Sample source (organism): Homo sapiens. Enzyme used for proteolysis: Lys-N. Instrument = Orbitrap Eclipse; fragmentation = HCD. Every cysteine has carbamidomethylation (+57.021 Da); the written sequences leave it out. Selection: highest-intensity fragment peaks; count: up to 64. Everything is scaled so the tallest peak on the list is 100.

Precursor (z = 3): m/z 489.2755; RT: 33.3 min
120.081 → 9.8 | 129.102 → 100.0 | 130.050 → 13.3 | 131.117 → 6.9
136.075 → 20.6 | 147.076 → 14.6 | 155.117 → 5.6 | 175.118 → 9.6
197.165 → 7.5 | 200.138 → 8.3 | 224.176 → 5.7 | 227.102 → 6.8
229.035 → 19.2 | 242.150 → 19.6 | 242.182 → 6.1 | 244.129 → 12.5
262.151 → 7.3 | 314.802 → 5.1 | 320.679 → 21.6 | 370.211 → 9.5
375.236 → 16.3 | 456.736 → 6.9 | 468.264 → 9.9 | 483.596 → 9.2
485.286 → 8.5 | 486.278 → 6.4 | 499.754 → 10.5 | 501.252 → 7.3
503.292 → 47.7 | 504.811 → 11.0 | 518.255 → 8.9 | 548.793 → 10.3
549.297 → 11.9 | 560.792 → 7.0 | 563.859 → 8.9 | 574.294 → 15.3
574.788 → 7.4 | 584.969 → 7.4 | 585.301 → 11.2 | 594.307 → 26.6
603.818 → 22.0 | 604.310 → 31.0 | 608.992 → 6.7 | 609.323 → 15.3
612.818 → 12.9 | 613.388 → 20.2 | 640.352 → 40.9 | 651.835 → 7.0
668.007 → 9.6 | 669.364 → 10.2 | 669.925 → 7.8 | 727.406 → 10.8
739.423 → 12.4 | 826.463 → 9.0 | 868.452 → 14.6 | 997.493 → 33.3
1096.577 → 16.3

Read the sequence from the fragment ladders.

The precursor at m/z 489.2755, charge 3+, has a neutral mass of 1464.805 Da.

The y ladder begins at 19.018 (water plus a proton) and is read from the C-terminus:
y1 175.118: +156.100 = R
y2 262.151: +87.033 = S
y3 375.236: +113.085 = L/I
y4 503.292: +128.056 = Q
y5 640.352: +137.060 = H
y6 739.423: +99.071 = V
y7 868.452: +129.029 = E
y8 997.493: +129.041 = E
y9 1096.577: +99.084 = V
Gap from the last y ion to MH+: 369.23 = a gap that this step does not resolve

b fragments, read from the N-terminus, starting with one proton (1.007):
b2 242.182: +241.175 = a gap that may be K + L/I (this step gives no order)
b(n) 727.406: +485.224 = a gap that this step does not resolve
b(n) 826.463: +99.057 = V

Across the two ladders, b 242.182 to the complement of y 1096.577: 128.06 = Q

Together the steps give [gap 241.175]QVEEVHQLSR, with each open stretch written as its mass. I and L are not distinguished.

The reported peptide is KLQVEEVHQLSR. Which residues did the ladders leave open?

The gap of 241.175 is KL, calculated 241.179.
Whole peptide: calculated 1464.805 Da, measured 1464.805.

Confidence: very high, 99%
Peak identities: y1 at 175.118, b2-H2O at 224.176, int(LQ) at 242.150, b2 at 242.182, y2 at 262.151, y5^2 at 320.679, y6^2 at 370.211, y3 at 375.236, precursor-NH3^3 at 483.596, y4-H2O at 485.286, y4 at 503.292, y9^2 at 548.793, y9^2+i at 549.297, y10-H2O^2 at 603.818, y10-NH3^2 at 604.310, y10^2 at 612.818, y5 at 640.352, y11^2 at 669.364, b6 at 727.406, y6 at 739.423, b7 at 826.463, y7 at 868.452, y8 at 997.493, y9 at 1096.577